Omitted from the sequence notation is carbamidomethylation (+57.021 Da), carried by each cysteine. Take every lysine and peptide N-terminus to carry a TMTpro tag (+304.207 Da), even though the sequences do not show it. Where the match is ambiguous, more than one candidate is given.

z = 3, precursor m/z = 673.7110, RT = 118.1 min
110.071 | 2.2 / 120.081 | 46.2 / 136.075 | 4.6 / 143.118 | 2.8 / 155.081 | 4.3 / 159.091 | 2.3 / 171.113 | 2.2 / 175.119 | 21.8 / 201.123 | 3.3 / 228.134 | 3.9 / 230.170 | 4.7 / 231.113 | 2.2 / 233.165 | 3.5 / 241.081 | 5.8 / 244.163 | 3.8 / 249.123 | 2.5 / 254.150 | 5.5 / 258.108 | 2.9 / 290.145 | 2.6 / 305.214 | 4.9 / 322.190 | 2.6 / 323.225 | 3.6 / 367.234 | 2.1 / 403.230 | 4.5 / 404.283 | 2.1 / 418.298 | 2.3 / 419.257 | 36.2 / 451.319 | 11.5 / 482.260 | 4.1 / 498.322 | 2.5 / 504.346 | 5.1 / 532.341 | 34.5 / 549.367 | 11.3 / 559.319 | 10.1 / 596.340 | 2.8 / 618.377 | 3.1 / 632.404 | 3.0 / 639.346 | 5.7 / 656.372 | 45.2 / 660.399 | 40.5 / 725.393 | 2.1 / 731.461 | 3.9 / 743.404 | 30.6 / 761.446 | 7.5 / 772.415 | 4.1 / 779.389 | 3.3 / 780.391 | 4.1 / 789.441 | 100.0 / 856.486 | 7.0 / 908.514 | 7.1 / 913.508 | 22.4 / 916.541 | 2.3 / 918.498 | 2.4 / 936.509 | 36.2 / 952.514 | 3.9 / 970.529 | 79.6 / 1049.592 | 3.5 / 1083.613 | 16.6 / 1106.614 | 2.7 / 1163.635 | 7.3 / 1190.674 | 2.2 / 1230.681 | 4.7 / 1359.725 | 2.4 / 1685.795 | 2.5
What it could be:
* NLQEFLGGLSPGVLDR	0.99
Modified residues: only the fixed ones | Elemental formula: C84[13C]7H148N22[15N]2O27 | Theoretical neutral mass: 2018.1121 Da | Mass error: -0.5 ppm | Intensity explained: 87% | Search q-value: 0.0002 | Taxon: Mus musculus | Measured neutral mass: 2018.111 Da | Residues the ladder does not order: G12-V13
Annotation:
789.44 → b4
970.53 → y10
120.08 → immonium F
656.37 → y6
660.40 → b3
419.26 → b1
936.51 → b5
532.34 → b2
743.40 → y7
913.51 → y9
175.12 → y1
1083.61 → y11
559.32 → y5
761.45 → a4
1163.64 → b8
908.51 → a5
856.49 → y8
639.35 → y6-NH3
254.15 → int(PGV)
504.35 → a2
305.21 → whole tag
1230.68 → y12
403.23 → y3
155.08 → int(PG)
772.42 → b4-NH3
482.26 → int(PGVLD)
952.51 → y10-H2O
228.13 → int(LGG)
1049.59 → b6
201.12 → int(LS)
632.40 → a3
258.11 → int(QE)
143.12 → int(LG-CO)
1106.61 → b7
290.15 → y2
1359.73 → y13
918.50 → b5-H2O
171.11 → int(LG)
367.23 → int(PGVL)
725.39 → y7-H2O

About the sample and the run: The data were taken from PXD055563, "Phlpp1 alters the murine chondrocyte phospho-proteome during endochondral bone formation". Species sampled: Mus musculus. Conditions of this sample: material: chondrocytes; extract: total protein (unenriched); fraction: 03. Digestion was done with trypsin. The instrument used was Orbitrap Fusion Lumos.